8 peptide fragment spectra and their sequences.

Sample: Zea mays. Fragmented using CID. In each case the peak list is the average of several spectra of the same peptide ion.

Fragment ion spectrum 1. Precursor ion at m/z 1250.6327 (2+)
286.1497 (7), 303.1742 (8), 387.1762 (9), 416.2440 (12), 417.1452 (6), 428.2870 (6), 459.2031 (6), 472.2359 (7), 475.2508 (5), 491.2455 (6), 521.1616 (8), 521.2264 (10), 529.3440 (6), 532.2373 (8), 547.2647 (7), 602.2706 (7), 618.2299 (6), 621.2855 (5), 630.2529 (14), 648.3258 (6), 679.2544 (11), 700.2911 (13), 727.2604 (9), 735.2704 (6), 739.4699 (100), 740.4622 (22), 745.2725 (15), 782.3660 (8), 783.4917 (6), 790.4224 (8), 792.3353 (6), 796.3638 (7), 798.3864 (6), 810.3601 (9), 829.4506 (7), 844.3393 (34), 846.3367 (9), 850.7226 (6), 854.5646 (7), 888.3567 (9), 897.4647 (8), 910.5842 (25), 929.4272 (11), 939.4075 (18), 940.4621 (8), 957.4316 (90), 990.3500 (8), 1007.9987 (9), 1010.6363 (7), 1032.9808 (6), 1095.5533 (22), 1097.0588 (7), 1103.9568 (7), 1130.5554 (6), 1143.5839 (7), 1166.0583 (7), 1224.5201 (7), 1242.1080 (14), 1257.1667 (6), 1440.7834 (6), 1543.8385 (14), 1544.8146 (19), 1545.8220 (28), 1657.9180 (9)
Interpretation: FYFGDDVLPC[Carbamidomethyl]FETGIPLLLQR
Posterior probability: 0.90
Runners-up: none in contention
Peak labels:
286.1497  y2-NH3
303.1742  y2
416.2440  y3
529.3440  y4
630.2529  b5
727.2604  b6-H2O
739.4699  y6
740.4622  y6 isotope
745.2725  b6
844.3393  b7
929.4272  a8
939.4075  b8-H2O
957.4316  b8
1010.6363  y9
1095.5533  y19++
1242.1080  precursor-NH3++
1543.8385  y13

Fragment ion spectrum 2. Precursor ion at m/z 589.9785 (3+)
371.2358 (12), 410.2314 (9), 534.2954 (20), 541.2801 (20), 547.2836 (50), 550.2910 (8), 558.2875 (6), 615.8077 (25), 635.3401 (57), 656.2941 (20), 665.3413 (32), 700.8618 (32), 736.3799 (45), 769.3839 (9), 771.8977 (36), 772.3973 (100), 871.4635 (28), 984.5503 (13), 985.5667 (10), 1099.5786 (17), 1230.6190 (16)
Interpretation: GAPAAAVMDLVHTYVPR
Posterior probability: 0.99
Runners-up: none in contention
Peak labels:
371.2358  y3
410.2314  internal-PAAAV
534.2954  y4
541.2801  y9-H2O++
547.2836  y15+++
550.2910  y9++
558.2875  b12-H2O++
615.8077  y10++
635.3401  y5
665.3413  y11++
700.8618  y12++
736.3799  y13++
771.8977  y14++
772.3973  y6
871.4635  y7
984.5503  y8
985.5667  y8 isotope
1099.5786  y9
1230.6190  y10

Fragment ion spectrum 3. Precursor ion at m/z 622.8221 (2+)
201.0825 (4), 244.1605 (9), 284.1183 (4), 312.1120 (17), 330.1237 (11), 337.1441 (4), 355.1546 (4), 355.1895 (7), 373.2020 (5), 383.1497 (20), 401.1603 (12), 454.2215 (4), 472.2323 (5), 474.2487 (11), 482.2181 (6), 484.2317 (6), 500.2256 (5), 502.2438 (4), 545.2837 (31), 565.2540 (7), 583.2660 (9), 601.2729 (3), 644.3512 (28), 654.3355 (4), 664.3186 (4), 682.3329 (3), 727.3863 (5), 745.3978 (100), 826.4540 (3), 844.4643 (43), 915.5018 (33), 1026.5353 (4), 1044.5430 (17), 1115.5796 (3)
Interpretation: EAEAVTVATEPK
Posterior probability: 0.99
Runners-up: none in contention
Peak labels:
201.0825  b2
244.1605  y2
312.1120  b3-H2O
330.1237  b3
355.1895  y3-H2O
373.2020  y3
383.1497  b4-H2O
401.1603  b4
472.2323  a5
474.2487  y4
482.2181  b5-H2O
500.2256  b5
545.2837  y5
583.2660  b6-H2O
601.2729  b6
644.3512  y6
682.3329  b7-H2O
727.3863  y7-H2O
745.3978  y7
826.4540  y8-H2O
844.4643  y8
915.5018  y9
1026.5353  y10-H2O
1044.5430  y10
1115.5796  y11

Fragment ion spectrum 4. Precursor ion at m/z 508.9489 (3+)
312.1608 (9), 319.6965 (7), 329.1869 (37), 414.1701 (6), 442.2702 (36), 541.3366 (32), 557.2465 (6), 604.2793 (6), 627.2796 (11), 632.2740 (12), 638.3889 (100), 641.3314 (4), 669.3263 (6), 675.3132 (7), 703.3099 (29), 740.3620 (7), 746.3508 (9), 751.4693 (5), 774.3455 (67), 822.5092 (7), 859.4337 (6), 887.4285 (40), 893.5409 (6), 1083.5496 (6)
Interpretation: FAFEHAAIPVIPGR
Posterior probability: 0.99
Runners-up: none in contention
Peak labels:
312.1608  y3-NH3
319.6965  y6++
329.1869  y3
414.1701  internal-FEH
442.2702  y4
541.3366  y5
604.2793  a5
632.2740  b5
638.3889  y6
675.3132  a6
703.3099  b6
746.3508  a7
751.4693  y7
774.3455  b7
822.5092  y8
859.4337  a8
887.4285  b8
893.5409  y9
1083.5496  b10

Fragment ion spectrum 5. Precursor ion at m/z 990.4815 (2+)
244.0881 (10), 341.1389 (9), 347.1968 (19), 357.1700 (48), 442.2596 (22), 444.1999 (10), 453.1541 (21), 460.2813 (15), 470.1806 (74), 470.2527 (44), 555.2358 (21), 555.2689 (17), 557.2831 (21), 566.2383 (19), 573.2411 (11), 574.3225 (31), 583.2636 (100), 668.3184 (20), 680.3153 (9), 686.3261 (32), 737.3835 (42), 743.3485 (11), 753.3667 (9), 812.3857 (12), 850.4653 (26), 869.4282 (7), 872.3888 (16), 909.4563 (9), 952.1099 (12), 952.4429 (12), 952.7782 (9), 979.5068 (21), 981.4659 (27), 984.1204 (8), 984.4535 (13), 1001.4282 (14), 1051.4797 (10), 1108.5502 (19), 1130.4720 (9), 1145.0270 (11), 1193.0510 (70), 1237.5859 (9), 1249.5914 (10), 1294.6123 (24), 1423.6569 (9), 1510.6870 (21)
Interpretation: GGELISEGEEELYNLATR
Posterior probability: 0.99
Runners-up: none in contention
Peak labels:
244.0881  b3
347.1968  y3
357.1700  b4
442.2596  a5
460.2813  y4
470.2527  b5
557.2831  b6
574.3225  y5
668.3184  b7-H2O
686.3261  b7
737.3835  y6
743.3485  b8
812.3857  y14++
850.4653  y7
872.3888  b9
979.5068  y8
981.4659  precursor-H2O++
1001.4282  b10
1108.5502  y9
1130.4720  b11
1237.5859  y10
1294.6123  y11
1423.6569  y12
1510.6870  y13

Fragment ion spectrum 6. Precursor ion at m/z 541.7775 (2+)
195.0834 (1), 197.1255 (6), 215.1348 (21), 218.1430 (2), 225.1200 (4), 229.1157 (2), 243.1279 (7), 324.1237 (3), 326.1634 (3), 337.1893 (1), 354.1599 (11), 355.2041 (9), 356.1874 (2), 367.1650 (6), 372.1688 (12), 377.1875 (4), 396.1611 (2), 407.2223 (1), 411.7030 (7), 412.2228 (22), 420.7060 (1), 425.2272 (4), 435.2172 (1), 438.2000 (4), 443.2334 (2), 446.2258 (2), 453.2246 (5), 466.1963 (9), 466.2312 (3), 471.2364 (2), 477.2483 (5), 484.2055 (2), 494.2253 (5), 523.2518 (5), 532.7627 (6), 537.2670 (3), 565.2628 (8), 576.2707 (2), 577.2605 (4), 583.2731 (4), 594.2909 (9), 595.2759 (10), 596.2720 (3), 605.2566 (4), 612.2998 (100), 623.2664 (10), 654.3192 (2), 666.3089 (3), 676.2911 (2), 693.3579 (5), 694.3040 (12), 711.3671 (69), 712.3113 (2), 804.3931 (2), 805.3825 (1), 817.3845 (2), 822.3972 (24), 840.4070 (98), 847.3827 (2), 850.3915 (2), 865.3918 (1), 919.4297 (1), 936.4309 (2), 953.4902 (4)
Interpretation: EIEVAEGHAK
Posterior probability: 0.99
Runners-up: none in contention
Peak labels:
195.0834  internal-GH
215.1348  a2
218.1430  y2
225.1200  b2-H2O
229.1157  internal-EV
243.1279  b2
324.1237  internal-EGH
337.1893  y3-H2O
354.1599  b3-H2O
355.2041  y3
356.1874  y7++
372.1688  b3
411.7030  y8-H2O++
412.2228  y4
420.7060  y8++
453.2246  b4-H2O
471.2364  b4
477.2483  y9++
523.2518  y5-H2O
532.7627  precursor-H2O++
594.2909  y6-H2O
595.2759  y6-NH3
596.2720  y6-NH3 isotope
612.2998  y6
693.3579  y7-H2O
711.3671  y7
822.3972  y8-H2O
840.4070  y8
847.3827  b8-H2O
865.3918  b8
936.4309  b9
953.4902  y9

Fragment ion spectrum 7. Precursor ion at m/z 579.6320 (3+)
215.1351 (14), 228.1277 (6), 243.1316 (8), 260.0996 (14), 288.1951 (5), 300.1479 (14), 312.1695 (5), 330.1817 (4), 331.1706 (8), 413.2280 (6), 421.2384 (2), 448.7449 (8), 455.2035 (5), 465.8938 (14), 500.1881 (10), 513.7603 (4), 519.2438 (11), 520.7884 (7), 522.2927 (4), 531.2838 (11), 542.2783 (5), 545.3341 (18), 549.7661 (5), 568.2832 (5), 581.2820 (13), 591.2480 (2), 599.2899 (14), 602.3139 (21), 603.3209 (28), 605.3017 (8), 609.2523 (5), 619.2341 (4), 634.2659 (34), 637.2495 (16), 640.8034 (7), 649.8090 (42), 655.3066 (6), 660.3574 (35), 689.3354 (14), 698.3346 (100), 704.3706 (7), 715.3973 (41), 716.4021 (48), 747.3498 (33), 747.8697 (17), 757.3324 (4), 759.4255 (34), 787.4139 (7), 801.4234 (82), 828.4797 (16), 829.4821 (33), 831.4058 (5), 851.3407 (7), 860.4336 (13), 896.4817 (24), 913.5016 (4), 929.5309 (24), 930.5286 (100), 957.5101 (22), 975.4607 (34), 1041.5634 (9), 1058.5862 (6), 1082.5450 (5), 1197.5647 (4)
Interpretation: ELVPTDGEHVDASVIR
Posterior probability: 0.99
Runners-up: none in contention
Peak labels:
215.1351  a2
243.1316  b2
288.1951  y2
421.2384  b4-H2O
448.7449  y8++
465.8938  y13+++
500.1881  internal-PTDGE
522.2927  b5-H2O
545.3341  y5
599.2899  y11++
637.2495  internal-PTDGEH
640.8034  y12-H2O++
649.8090  y12++
660.3574  y6
689.3354  y13-H2O++
698.3346  y13++
747.8697  y14++
759.4255  y7
896.4817  y8
1082.5450  y10
1197.5647  y11

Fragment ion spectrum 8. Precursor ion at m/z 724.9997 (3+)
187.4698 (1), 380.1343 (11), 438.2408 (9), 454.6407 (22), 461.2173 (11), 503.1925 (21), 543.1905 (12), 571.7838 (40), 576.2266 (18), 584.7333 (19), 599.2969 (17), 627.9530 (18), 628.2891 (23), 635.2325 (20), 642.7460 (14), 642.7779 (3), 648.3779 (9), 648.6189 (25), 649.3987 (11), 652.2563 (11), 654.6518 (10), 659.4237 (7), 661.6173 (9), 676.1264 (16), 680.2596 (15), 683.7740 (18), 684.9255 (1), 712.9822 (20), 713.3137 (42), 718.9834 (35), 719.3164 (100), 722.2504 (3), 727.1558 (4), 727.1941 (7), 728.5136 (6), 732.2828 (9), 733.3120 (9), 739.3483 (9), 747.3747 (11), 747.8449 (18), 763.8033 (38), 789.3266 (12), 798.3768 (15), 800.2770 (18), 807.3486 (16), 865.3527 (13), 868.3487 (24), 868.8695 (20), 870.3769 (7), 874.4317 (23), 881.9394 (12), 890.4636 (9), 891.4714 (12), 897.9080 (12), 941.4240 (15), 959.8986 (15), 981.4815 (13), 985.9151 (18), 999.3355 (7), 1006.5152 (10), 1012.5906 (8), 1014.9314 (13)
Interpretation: EYSYHHVDHDQNPLPHGK
Posterior probability: 0.90
Runners-up: none in contention
Peak labels:
380.1343  b3
438.2408  y4
543.1905  b4
571.7838  y10++
584.7333  b9++
648.3779  y6
652.2563  a5
680.2596  b5
718.9834  precursor-H2O+++
719.3164  precursor-NH3+++
747.3747  y13++
807.3486  y14-NH3++
868.3487  b14++
890.4636  y8